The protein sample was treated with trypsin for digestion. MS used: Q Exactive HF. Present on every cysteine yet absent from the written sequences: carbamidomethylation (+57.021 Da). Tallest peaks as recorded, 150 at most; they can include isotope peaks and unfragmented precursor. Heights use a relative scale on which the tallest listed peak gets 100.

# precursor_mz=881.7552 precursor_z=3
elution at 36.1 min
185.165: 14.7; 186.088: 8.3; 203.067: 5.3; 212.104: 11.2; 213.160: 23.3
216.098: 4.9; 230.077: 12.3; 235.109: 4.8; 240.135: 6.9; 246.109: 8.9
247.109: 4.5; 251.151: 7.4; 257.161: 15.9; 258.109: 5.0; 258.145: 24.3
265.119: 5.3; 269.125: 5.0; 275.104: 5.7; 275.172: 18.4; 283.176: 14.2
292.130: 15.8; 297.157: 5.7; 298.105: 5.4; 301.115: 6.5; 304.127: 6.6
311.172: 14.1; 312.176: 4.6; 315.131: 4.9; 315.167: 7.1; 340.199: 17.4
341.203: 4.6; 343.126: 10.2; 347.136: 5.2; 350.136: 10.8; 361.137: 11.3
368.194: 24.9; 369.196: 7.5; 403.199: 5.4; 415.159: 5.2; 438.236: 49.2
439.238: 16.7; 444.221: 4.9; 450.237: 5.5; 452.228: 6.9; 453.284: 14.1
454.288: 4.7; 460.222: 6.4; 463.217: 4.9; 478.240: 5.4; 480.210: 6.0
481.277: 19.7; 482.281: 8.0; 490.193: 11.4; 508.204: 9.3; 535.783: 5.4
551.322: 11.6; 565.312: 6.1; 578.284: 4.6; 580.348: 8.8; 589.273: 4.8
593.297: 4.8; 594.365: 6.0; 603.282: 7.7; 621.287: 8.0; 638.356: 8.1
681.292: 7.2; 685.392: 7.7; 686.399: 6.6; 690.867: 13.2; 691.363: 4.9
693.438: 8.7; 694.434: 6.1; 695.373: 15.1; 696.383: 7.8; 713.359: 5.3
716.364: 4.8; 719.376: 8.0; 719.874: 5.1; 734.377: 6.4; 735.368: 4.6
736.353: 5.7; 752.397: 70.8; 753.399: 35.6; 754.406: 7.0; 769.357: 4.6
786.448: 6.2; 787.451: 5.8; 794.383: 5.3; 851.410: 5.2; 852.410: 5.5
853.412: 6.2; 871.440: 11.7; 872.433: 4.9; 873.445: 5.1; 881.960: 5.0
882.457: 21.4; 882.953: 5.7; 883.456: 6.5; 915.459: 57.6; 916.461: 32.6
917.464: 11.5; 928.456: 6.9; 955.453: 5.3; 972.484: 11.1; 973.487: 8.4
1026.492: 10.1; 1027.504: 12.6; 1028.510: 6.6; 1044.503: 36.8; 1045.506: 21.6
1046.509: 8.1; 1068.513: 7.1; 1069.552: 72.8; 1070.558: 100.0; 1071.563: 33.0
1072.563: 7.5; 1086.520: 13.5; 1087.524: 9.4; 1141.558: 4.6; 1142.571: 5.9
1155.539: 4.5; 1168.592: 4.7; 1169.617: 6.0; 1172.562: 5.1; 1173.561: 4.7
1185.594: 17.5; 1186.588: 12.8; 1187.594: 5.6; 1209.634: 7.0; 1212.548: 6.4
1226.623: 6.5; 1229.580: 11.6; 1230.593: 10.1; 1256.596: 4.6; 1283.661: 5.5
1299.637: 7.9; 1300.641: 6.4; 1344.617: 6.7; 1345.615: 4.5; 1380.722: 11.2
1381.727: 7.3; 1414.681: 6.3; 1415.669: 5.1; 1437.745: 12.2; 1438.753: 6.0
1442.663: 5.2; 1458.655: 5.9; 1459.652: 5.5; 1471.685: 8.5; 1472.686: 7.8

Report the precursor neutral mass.
Result 2642.244 Da; calc: (m/z − 1.00728) × 3.

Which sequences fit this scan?
- SASDFILHTNVNDGQEYGGSIYQK | confident, 99%

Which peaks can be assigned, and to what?
y7 752.397; y8 915.459; y3 438.236; y9 1044.503; y7 isotope 753.399; y8 isotope 916.461; y7-NH3++ 368.194; y2-NH3 258.145; y9 isotope 1045.506; y2 275.172; b11 1185.594; y3 isotope 439.238; y2-H2O 257.161; YQ internal 292.130; y6 695.373; y5-NH3++ 311.172; b10 1086.520; b11 isotope 1186.588; y9-H2O isotope 1027.504; ND internal 230.077; b8 871.440; y4 551.322; y11 1229.580; y8 2nd isotope 917.464; b5-H2O 490.193; b4 361.137; b9 972.484; SDF internal 350.136; b4-H2O 343.126; y11 isotope 1230.593; y9-H2O 1026.492; b10 isotope 1087.524; b5 508.204; b3 246.109; b14 1471.685; b9 isotope 973.487; GQ internal 186.088; y9 2nd isotope 1046.509; y5 638.356; b6 621.287; b12 1299.637; b14 isotope 1472.686; b6-H2O 603.282; LH internal 251.151; TNV internal 315.167; y19++ 1068.513; y7 2nd isotope 754.406; HTNV internal 452.228; y12 1344.617; y9-H2O 2nd isotope 1028.510; DGQ internal 301.115; b7 734.377; y11-NH3 1212.548; b12 isotope 1300.641; b13 1414.681; b8-H2O 853.412; a5 480.210; y13 1458.655; TNV-H2O internal 297.157; b14++ 736.353; b11 2nd isotope 1187.594; y13 isotope 1459.652; SD internal 203.067; y17++ 955.453; NDGQ internal 415.159; y10 1172.562; QE internal 258.109; GQE internal 315.131; SDFI internal 463.217; TN internal 216.098; b7-H2O 716.364; b11++ 593.297; y10 isotope 1173.561; y7-NH3 735.368; y12 isotope 1345.615; y10-NH3 1155.539

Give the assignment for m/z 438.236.
It is y3 at m/z 438.236: the last 3 residues (YQK), charge 1+.

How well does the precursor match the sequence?
The computed m/z is 881.7489; the error is therefore +7.1 ppm.